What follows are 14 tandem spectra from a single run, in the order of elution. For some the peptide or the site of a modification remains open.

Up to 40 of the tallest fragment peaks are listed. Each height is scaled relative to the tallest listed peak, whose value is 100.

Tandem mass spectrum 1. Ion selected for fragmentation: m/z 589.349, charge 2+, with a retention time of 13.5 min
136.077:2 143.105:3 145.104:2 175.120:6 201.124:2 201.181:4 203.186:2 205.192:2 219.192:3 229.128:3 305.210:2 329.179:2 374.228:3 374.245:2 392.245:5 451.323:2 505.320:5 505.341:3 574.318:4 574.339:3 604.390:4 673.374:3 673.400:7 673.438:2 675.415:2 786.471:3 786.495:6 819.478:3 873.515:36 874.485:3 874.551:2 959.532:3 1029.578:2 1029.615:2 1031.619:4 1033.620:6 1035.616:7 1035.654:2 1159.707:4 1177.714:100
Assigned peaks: y(1) +R (175.120) | y(6) (574.339) | y(7) +V (673.400) | y(8) +I (786.495) | b(1) +(+304.21)-S (392.245) | b(2) +I (505.320) | b(3) +V (604.390) | b(6) +ASG (819.478) | y(2)-17 (229.128) | tag ion (305.210)
Best hit: (+304.21)-SIVASGLAR (80%) / (+304.21)-SIVASGIAR (20%)
Mass alone cannot separate the I and L versions.

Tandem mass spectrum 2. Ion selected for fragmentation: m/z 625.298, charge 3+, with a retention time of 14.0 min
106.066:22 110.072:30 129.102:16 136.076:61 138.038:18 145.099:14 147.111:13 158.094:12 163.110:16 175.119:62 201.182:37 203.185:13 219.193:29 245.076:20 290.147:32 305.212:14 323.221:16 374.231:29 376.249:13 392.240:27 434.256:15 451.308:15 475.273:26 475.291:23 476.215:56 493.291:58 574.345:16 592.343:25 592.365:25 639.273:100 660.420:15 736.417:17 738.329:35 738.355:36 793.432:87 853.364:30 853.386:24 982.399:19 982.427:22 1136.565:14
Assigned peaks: y(1) +R (175.119) | y(2) +D (290.147) | y(4) +GE (476.215) | y(5) +Y (639.273) | y(6) +V (738.329) | y(7) +D (853.364) | y(8) +E (982.399) | b(1) +(+304.21)-S (392.240) | b(2) +T (493.291) | b(3) +V (592.365) | b(5) +SG (736.417) | b(6) +G (793.432) | b(9) +VED (1136.565) | y(1)-17 (158.094) | b(2)-18 (475.273) | b(3)-18 (574.345) | int(ED) (245.076) | imm Y (136.076) | tag ion (305.212)
Best hit: (+304.21)-STVSGGVEDVYGEDR (99%)
Chemical formula: C71[13C]7H124N21[15N]O31

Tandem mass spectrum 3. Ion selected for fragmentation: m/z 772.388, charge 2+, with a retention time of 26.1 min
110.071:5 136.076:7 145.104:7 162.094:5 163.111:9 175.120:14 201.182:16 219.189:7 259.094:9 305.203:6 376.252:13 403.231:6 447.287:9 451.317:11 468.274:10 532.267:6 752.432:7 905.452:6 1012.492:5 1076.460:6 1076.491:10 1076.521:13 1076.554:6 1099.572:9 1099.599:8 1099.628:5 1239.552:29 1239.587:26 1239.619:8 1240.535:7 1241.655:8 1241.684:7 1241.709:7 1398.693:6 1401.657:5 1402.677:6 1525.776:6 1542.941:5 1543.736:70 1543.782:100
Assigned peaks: y(1) +R (175.120) | y(3) +VE (403.231) | y(4) +E (532.267) | y(7) +LME (905.452) | y(9) +GN (1076.491) | b(1) +(+304.21)-Y (468.274) | b(4) +GNL (752.432) | b(6) +ME (1012.492) | p (1543.782) | imm Y (136.076)
Best hit: (+304.21)-YGNLMEEVER (90%)
Chemical formula: C59[13C]7H106N17[15N]O22S

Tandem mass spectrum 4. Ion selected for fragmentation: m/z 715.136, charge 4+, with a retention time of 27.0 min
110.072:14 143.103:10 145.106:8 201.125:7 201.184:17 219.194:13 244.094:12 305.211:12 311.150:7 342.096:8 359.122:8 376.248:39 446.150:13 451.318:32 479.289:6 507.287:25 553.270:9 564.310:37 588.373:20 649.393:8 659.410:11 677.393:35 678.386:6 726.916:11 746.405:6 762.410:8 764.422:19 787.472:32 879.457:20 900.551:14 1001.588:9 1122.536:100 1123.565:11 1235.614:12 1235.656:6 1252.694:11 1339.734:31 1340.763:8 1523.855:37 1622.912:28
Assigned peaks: y(1) +K(+304.21) (451.318) | y(2) +H (588.373) | y(3) +A (659.410) | y(5) +GA (787.472) | y(6) +L (900.551) | y(7) +T (1001.588) | y(10) +GGH (1252.694) | y(11) +S (1339.734) | y(12)^2 +L (726.916) | y(13) +A (1523.855) | y(14) +V (1622.912) | b(1) +(+304.21)-A (376.248) | b(2) +M (507.287) | b(3) +G (564.310) | b(4) +L (677.393) | b(5) +S (764.422) | b(6) +D (879.457) | b(8) +QD (1122.536) | b(9) +I (1235.614) | y(10)-17 (1235.656) | b(5)-18 (746.405) | a(2) (479.289) | a(4) (649.393) | int(SDQD) (446.150) | imm H (110.072) | tag ion (305.211)
Best hit: (+304.21)-AMGLSDQDIVALSGGHTLGAAHK(+304.21) (99%)
Chemical formula: C109[13C]14H205N35[15N]2O38S

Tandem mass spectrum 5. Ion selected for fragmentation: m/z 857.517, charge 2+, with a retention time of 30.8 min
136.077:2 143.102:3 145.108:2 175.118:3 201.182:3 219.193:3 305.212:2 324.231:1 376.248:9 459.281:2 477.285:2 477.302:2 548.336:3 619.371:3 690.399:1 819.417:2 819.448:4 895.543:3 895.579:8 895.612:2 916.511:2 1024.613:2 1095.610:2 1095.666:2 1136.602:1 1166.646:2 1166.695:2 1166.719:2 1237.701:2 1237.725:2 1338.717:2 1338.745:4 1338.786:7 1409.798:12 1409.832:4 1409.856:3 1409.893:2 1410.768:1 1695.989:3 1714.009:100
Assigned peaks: y(1) +R (175.118) | y(8) (895.579) | y(9) +E (1024.613) | y(10) +A (1095.666) | y(11) +A (1166.695) | y(12) +A (1237.725) | y(13) +T (1338.786) | b(1) +(+304.21)-A (376.248) | b(2) +T (477.302) | b(3) +A (548.336) | b(4) +A (619.371) | b(5) +A (690.399) | b(6) +E (819.448) | b(7) +P (916.511) | b(2)-18 (459.281) | p (1714.009) | int(PLL) (324.231) | tag ion (305.212)
Best hit: (+304.21)-ATAAAEPLLLNAVR (99%)
Chemical formula: C69[13C]7H132N21[15N]O22

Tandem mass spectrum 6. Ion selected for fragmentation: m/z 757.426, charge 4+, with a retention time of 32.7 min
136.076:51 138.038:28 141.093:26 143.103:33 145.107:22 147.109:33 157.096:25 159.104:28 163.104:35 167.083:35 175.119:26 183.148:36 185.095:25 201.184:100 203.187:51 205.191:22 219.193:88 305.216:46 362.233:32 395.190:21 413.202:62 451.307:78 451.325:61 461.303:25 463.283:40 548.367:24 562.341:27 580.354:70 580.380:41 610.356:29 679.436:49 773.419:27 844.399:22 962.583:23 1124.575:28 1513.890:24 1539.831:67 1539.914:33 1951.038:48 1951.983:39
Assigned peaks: y(1) +K(+304.21) (451.325) | y(2) +E (580.354) | y(3) +V (679.436) | y(6) +PSV (962.583) | b(1) +(+304.21)-G (362.233) | b(2) +T (463.283) | b(3) +F (610.356) | b(4) +Y (773.419) | b(8) (1539.831) | y(2)-18 (562.341) | int(PLSD) (413.202) | imm Y (136.076) | tag ion (305.216)
Best hit: (+304.21)-GTFYGNYK(+304.21)PLSDIPSVVEK(+304.21) (99%)
Chemical formula: C119[13C]21H220N31[15N]3O39
Species: Arachis hypogaea

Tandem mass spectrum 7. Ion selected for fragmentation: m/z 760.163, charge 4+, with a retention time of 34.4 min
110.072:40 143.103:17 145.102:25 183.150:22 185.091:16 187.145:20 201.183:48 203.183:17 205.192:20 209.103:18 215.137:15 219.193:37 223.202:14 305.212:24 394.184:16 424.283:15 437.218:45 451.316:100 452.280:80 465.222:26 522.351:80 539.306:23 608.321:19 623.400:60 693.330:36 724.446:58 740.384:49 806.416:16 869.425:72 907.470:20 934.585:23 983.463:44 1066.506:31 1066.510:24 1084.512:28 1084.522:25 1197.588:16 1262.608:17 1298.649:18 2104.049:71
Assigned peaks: y(1) +K(+304.21) (451.316) | y(2) +A (522.351) | y(3) +T (623.400) | y(4) +T (724.446) | y(6) +PL (934.585) | b(1) +(+304.21)-F (452.280) | b(2) +S (539.306) | b(4) +SN (740.384) | b(5) +E (869.425) | b(6) +N (983.463) | b(7) +T (1084.522) | b(8) +L (1197.588) | b(9) +T (1298.649) | b(17) (2104.049) | b(3)-18 (608.321) | b(7)-18 (1066.510) | a(1) (424.283) | int(TL-28) (187.145) | int(HA) (209.103) | int(TL) (215.137) | int(GAQH) (394.184) | imm H (110.072) | tag ion (305.212)
Best hit: (+304.21)-FSSNENTLTLGAQHALDPLTTAK(+304.21) (99%)
Chemical formula: C119[13C]14H217N35[15N]2O43

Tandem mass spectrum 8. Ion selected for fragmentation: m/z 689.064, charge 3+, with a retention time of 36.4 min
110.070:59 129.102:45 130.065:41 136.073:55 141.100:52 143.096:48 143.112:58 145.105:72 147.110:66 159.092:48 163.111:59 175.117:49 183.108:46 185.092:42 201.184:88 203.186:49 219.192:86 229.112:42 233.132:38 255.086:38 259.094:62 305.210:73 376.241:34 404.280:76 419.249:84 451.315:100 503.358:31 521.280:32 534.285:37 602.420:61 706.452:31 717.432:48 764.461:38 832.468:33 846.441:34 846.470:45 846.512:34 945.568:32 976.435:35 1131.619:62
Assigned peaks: y(1) +K(+304.21) (451.315) | b(1) +(+304.21)-V (404.280) | b(2) +V (503.358) | b(3) +V (602.420) | b(4) +D (717.432) | b(6) +EV (945.568) | b(8) +EG (1131.619) | tag ion (305.210)
Best hit: (+304.21)-VVVDEVEGVEGVVK(+304.21) (99%)
Chemical formula: C78[13C]14H157N21[15N]2O29
Species: Arachis hypogaea

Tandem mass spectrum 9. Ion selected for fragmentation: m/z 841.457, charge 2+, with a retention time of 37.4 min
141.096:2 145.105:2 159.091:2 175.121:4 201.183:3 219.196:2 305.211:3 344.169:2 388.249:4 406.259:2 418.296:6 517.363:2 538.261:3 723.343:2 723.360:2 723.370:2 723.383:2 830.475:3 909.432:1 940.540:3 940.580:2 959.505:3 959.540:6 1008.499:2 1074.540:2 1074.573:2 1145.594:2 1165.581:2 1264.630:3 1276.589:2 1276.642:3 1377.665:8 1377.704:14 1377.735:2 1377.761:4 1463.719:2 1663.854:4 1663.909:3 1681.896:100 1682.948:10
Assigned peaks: y(1) +R (175.121) | y(7) (830.475) | y(8) +E (959.540) | y(9) +D (1074.573) | y(10) +A (1145.594) | y(11) +M (1276.642) | b(1) +(+304.21)-T (406.259) | b(4) +MAD (723.370) | b(6) +EG (909.432) | b(7) +V (1008.499) | y(2)-17 (344.169) | p (1681.896) | imm W (159.091)
Best hit: (+304.21)-TMADEGVISLWR (90%)
Chemical formula: C67[13C]7H120N19[15N]O22S

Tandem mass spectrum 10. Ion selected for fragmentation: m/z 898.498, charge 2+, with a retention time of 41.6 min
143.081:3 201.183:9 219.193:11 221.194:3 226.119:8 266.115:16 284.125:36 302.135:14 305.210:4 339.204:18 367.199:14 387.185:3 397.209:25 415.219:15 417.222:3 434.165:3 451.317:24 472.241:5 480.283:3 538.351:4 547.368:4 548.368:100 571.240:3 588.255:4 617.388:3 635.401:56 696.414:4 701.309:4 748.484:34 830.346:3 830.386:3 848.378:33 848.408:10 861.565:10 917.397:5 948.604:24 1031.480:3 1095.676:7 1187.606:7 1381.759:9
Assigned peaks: y(1) +K(+304.21) (451.317) | y(2) +P (548.368) | y(3) +S (635.401) | y(4) +L (748.484) | y(5) +L (861.565) | y(6) +S (948.604) | y(7) +F (1095.676) | y(10) +GDN (1381.759) | b(3) +(+42.01)-AST (302.135) | b(4) +L (415.219) | b(5) +G (472.241) | b(7) +DN (701.309) | b(8) +F (848.378) | y(3)-18 (617.388) | b(3)-18 (284.125) | b(4)-18 (397.209) | b(9)-18 (917.397) | b(10)-17 (1031.480) | int(TLGD) (387.185) | int(GDNF) (434.165) | tag ion (305.210)
Best hit: (+42.01)-ASTLGDNFSLLSPK(+304.21) (99%)
Chemical formula: C73[13C]7H130N19[15N]O26

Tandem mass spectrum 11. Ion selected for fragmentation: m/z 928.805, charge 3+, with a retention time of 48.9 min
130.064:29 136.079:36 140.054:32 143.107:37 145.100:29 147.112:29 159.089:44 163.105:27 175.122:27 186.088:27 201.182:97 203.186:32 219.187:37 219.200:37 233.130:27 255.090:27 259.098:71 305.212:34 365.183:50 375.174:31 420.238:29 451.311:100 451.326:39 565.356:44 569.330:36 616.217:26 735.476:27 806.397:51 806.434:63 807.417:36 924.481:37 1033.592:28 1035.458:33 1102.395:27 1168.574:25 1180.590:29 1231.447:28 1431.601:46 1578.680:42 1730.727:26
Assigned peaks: y(1) +K(+304.21) (451.311) | y(2) +N (565.356) | y(16)^2 (1168.574) | b(5) (806.434) | b(8) +PYN (1180.590) | imm Y (136.079) | imm W (159.089) | tag ion (305.212)
Best hit: (+304.21)-GSIEDPYNYLQSWTFNNK(+304.21) (90%)
Chemical formula: C113[13C]14H186N30[15N]2O38

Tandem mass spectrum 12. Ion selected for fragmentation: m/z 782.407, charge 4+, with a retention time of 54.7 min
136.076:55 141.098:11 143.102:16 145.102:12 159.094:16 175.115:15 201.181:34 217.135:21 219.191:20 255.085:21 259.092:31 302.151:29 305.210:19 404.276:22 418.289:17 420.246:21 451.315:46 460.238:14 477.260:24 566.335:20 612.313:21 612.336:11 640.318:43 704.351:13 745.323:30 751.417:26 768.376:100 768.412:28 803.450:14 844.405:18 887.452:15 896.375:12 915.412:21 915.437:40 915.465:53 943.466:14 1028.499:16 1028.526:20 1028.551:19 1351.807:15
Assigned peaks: y(1) +K(+304.21) (451.315) | y(2) +D (566.335) | y(4) +GQ (751.417) | b(2) +(+304.21)-DG (477.260) | b(3) +Y (640.318) | b(4) +Q (768.376) | b(5) +F (915.437) | b(6) +L (1028.526) | a(5) (887.452) | int(PFGWQE) (745.323) | imm Y (136.076) | imm W (159.094) | tag ion (305.210)
Best hit: (+304.21)-DGYQFLYPFGWQEVVIEGQDK(+304.21) (90%)
Chemical formula: C133[13C]14H212N32[15N]2O41
Species: Arachis hypogaea

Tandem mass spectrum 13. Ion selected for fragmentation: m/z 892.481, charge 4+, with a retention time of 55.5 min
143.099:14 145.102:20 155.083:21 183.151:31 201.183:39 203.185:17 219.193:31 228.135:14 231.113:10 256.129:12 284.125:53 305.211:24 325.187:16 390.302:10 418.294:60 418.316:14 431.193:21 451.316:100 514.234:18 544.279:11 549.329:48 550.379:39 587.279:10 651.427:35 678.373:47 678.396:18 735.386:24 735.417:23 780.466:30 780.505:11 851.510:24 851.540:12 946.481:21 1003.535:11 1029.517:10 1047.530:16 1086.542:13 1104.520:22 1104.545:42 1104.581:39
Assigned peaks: y(1) +K(+304.21) (451.316) | y(2) +V (550.379) | y(3) +T (651.427) | y(4) +E (780.466) | y(5) +A (851.510) | b(1) +(+304.21)-L (418.294) | b(2) +M (549.329) | b(3) +E (678.373) | b(4) +G (735.386) | b(6) +PN (946.481) | b(7) +T (1047.530) | b(8) +G (1104.545) | b(7)-18 (1029.517) | b(8)-18 (1086.542) | a(1) (390.302) | int(MV) (231.113) | tag ion (305.211)
Best hit: (+304.21)-LMEGPNTGPINLGNPGEFTMVELAETVK(+304.21) (90%)
Chemical formula: C143[13C]14H256N38[15N]2O49S2

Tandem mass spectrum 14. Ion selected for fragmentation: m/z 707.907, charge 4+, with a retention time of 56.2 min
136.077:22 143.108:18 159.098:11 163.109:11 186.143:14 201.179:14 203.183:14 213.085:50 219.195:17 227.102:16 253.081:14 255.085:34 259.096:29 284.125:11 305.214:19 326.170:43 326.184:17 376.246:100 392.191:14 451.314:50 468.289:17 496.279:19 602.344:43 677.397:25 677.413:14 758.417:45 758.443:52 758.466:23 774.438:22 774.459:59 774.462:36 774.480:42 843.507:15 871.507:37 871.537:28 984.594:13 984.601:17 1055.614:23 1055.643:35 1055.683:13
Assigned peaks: y(1) +K(+304.21) (451.314) | y(3) +PE (677.413) | y(4) +P (774.462) | b(1) +(+304.21)-A (376.246) | b(3) +PE (602.344) | b(5) +VG (758.443) | b(6) +L (871.507) | b(7) +L (984.601) | b(8) +A (1055.643) | y(17)-18^2 (1055.614) | int(APD) (284.125) | int(PEV) (326.170) | int(PEVGL) (496.279) | imm Y (136.077) | tag ion (305.214)
Best hit: (+304.21)-APEVGLLAPDLVAYLDIPPEK(+304.21) (90%)
Chemical formula: C118[13C]14H214N28[15N]2O37

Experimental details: The material is from Arachis hypogaea. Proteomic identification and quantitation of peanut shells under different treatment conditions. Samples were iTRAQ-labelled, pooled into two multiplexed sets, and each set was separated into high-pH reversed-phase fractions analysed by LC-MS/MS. Sample details: run type: fraction series; material: shell; extract: high-pH reversed-phase peptide fraction; itraq channels: mixed treatment conditions. Peptides were produced with trypsin as the protease. These spectra were measured on TripleTOF 5600.